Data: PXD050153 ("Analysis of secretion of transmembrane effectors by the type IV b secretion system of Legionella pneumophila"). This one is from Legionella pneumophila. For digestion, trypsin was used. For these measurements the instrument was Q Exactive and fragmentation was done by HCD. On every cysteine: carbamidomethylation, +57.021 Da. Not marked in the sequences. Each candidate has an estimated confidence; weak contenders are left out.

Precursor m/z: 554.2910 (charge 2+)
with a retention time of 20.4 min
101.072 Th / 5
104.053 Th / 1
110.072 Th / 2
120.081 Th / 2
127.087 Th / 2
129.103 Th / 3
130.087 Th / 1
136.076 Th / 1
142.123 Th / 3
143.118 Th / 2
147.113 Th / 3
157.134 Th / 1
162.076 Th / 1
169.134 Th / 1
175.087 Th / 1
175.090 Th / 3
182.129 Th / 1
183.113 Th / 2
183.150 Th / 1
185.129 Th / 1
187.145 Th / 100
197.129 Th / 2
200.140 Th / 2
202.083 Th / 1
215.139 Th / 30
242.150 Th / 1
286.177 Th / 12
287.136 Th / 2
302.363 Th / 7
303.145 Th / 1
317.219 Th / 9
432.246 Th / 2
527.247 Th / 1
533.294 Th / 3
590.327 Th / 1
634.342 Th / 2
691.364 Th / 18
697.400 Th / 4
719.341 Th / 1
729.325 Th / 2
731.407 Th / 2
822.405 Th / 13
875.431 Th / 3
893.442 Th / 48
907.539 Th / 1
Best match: TIAMGTTDGLK
Certainty: 0.99
Modified residues: none
Mass error: +3.0 ppm
Bonds covered: 8 of 10
Source protein: ATP synthase subunit beta (atpD, Q5ZRA1)
Residues: 52-62
Organism: Legionella pneumophila
Assignments:
101.072 Th / 5 [unknown]
104.053 Th / 1 [immonium M]
110.072 Th / 2 [unknown]
120.081 Th / 2 [unknown]
127.087 Th / 2 [unknown]
129.103 Th / 3 [y1-H2O]
130.087 Th / 1 [y1-NH3]
136.076 Th / 1 [unknown]
142.123 Th / 3 [unknown]
143.118 Th / 2 [unknown]
147.113 Th / 3 [y1]
157.134 Th / 1 [IA-CO internal]
162.076 Th / 1 [unknown]
169.134 Th / 1 [unknown]
175.087 Th / 1 [unknown]
175.090 Th / 3 [unknown]
182.129 Th / 1 [unknown]
183.113 Th / 2 [unknown]
183.150 Th / 1 [unknown]
185.129 Th / 1 [IA internal]
187.145 Th / 100 [a2]
197.129 Th / 2 [b2-H2O]
200.140 Th / 2 [unknown]
202.083 Th / 1 [unknown]
215.139 Th / 30 [b2]
242.150 Th / 1 [unknown]
286.177 Th / 12 [b3]
287.136 Th / 2 [unknown]
302.363 Th / 7 [unknown]
303.145 Th / 1 [unknown]
317.219 Th / 9 [y3]
432.246 Th / 2 [y4]
527.247 Th / 1 [unknown]
533.294 Th / 3 [y5]
590.327 Th / 1 [unknown]
634.342 Th / 2 [y6]
691.364 Th / 18 [y7]
697.400 Th / 4 [unknown]
719.341 Th / 1 [unknown]
729.325 Th / 2 [unknown]
731.407 Th / 2 [unknown]
822.405 Th / 13 [y8]
875.431 Th / 3 [y9-H2O]
893.442 Th / 48 [y9]
907.539 Th / 1 [unknown]